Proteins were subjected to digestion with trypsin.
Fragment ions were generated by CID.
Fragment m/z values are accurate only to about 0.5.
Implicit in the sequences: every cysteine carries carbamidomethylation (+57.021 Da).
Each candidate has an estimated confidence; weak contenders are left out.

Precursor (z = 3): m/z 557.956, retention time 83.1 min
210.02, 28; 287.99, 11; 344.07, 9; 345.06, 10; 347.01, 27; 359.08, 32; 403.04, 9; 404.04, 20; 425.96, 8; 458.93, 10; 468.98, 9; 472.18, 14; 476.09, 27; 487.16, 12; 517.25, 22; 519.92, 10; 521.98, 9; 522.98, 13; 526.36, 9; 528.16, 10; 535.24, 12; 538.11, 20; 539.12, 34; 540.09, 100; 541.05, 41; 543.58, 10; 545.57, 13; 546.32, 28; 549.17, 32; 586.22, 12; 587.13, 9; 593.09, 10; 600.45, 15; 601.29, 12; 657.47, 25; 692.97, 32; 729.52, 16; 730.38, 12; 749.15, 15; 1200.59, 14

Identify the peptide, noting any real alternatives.
ANSDVVDEIEQLALR
Match confidence: very strong, 99%
Also possible: -

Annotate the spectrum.
287.99: y2
359.08: y3
472.18: y4 or b9^2
487.16: b5
543.58: y9^2
586.22: b6
593.09: y10^2
600.45: y5
657.47: b12^2
692.97: b13^2
729.52: y6
749.15: b14^2
1200.59: b11

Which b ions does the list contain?
b5, b6, b11, b12, b13 and b14.

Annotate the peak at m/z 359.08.
The peak at m/z 359.08 is y3: the last 3 residues (ALR), charge 1+.

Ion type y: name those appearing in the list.
y2, y3, y5, y6, y9 and y10.